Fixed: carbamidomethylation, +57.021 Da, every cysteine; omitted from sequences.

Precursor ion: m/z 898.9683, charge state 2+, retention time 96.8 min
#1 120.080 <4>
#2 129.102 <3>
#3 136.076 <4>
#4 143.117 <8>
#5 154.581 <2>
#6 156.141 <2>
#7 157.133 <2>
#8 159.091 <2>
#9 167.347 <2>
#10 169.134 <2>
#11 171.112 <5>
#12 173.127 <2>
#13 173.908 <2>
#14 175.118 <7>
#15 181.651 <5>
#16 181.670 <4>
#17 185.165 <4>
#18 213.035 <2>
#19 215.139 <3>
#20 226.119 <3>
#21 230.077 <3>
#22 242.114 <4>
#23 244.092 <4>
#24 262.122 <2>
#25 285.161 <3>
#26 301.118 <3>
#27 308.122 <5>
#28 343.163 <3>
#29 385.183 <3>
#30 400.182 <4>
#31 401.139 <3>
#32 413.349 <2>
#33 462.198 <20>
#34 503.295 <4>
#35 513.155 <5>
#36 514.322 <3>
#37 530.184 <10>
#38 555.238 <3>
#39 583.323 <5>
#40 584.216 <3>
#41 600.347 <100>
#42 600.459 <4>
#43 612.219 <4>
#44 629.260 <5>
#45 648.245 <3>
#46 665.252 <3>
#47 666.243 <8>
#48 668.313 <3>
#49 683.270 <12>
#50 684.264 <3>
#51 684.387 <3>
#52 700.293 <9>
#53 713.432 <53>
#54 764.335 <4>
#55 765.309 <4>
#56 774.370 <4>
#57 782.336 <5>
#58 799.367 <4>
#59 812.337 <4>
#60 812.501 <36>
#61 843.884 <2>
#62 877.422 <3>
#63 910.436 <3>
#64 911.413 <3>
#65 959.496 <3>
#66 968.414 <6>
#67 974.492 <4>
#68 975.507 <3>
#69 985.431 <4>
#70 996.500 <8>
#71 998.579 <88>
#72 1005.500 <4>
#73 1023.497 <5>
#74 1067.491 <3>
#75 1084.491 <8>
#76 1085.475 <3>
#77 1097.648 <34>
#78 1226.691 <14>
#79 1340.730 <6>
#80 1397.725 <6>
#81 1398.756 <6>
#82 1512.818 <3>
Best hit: AVNDGNEVWVLPGGLTR
Estimated probability: 0.99
Competing matches: none close
Modifications: none
Chemical formula: C79H125N23O25
Monoisotopic mass: 1795.9217 Da
Precursor error: +0.2 ppm
Explained intensity: 67%
Bonds covered: 12 of 16
Species: Mycobacterium tuberculosis
Neutral mass: 1795.922 Da
Residues whose order the peaks leave open: A1-V2, G13-T16
Assignments: 600.347 (y6+) | 998.579 (y9+) | 713.432 (y7+) | 812.501 (y8+) | 1097.648 (y10+) | 1226.691 (y11+) | 683.270 (b7-NH3+) | 700.293 (b7+) | 1084.491 (b10+) | 143.117 (a2+) | 175.118 (y1+) | 1340.730 (y12+) | 968.414 (b9-NH3+) | 171.112 (b2+) | 583.323 (y6-NH3+) | 782.336 (b8-NH3+) | 985.431 (b9+) | 244.092 (int. NE) | 400.182 (b4+) | 799.367 (b8+) | 503.295 (y5+) | 1067.491 (b10-NH3+) | 215.139 (int. LT) | 230.077 (int. ND) | 285.161 (b3+) | 343.163 (int. NEV) | 159.091 (imm W)

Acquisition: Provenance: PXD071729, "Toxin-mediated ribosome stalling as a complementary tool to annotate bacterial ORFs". The material is from Mycobacterium tuberculosis H37Rv. Protease for the digest: trypsin. The experiment used Orbitrap Eclipse as its mass spectrometer.